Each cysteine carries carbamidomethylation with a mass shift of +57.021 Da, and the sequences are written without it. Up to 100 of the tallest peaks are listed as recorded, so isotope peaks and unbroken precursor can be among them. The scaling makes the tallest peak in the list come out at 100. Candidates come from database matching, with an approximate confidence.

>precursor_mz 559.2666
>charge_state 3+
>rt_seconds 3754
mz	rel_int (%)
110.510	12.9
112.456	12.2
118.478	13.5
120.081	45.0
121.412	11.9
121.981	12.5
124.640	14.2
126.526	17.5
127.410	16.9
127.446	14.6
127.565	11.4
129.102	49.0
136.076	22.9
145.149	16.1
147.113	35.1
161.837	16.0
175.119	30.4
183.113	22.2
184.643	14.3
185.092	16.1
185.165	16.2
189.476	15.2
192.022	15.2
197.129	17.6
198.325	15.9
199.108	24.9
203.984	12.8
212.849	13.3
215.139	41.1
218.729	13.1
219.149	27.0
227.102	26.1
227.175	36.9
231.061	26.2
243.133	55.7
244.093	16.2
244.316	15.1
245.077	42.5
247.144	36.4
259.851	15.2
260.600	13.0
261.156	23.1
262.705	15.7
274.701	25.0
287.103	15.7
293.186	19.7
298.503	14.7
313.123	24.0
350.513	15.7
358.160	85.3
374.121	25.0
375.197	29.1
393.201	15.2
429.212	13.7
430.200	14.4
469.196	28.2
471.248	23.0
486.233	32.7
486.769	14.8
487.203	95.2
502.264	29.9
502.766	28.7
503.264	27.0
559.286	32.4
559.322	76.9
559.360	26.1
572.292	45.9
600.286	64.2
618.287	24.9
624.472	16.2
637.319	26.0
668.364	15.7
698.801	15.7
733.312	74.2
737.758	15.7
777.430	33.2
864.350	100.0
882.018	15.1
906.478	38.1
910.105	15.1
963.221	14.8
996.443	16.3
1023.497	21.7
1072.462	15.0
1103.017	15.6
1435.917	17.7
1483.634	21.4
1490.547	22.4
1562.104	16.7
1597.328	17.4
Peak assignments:
- 129.102: y1-H2O
- 147.113: y1
- 215.139: a2
- 243.133: b2
- 261.156: y2
- 358.160: b3
- 374.121: internal EDE
- 375.197: y3
- 469.196: b4-H2O
- 486.233: y4-NH3
- 487.203: b4
- 572.292: a5
- 600.286: b5
- 618.287: y5
- 733.312: y6
- 864.350: y7
Suggested sequence: LEDEILVMDDQNNK
Estimated confidence: 99%
PTMs: none
Molecular formula: C69H114N18O28S
Precursor error: +0.5 ppm
Explained intensity: 35%
Bonds covered: 10 of 13
From protein: Myosin-11 (MYH11, P35749)
Residues: 983-996
Species: Homo sapiens

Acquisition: Sampled organism(s): Homo sapiens. Recorded for this sample: clinical group: histologically normal; time: adult; material: rectum; extract: SDS-PAGE gel protein fractionation; method: gel fractionation, LTQ Orbitrap Elite; fraction: 07. Proteins were subjected to digestion with trypsin. The peptide ions were fragmented by HCD.